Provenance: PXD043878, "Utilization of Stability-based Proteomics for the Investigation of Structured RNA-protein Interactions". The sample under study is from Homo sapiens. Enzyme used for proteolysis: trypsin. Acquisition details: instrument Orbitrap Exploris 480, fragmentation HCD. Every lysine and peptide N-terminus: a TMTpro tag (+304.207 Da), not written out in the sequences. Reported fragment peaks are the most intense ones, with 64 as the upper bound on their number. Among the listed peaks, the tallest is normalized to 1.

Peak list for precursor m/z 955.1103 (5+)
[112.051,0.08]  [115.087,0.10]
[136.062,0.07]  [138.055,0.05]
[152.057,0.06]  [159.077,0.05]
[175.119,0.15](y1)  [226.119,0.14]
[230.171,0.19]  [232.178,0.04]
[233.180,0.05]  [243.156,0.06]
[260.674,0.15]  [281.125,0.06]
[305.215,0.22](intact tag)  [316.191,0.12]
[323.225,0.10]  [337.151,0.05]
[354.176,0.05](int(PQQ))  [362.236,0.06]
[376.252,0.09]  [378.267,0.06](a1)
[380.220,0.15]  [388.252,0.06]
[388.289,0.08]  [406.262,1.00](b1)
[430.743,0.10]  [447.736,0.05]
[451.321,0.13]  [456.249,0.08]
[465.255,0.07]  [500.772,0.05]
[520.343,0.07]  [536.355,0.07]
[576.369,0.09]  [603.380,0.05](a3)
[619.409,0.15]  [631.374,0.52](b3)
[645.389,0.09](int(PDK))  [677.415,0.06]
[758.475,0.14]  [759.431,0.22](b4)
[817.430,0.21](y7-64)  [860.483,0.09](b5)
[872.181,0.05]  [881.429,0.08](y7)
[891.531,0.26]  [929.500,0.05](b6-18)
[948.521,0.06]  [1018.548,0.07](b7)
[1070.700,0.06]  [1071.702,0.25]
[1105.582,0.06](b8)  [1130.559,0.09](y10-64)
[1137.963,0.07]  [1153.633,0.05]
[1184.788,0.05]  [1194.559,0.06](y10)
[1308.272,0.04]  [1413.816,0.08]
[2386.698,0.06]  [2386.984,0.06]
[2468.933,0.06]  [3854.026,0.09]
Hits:
1) TPQQTSASQQM[Oxidation]LNFPDKGKEKPTDM[Oxidation]QNFGLR, highly likely
Modified residues: oxidation on M11 and oxidation on M25; Molecular formula: C182[13C]28H340N48[15N]8O64S2; Calculated monoisotopic mass: 4770.5216 Da; Explained intensity: 43%; Bonds covered: 9 of 30; From protein: SWI/SNF complex subunit SMARCC2 (SMARCC2, Q8TAQ2); Stretches of unproven order: P2-Q3, S6-A7, Q9-K21, P22-D24, M25-L30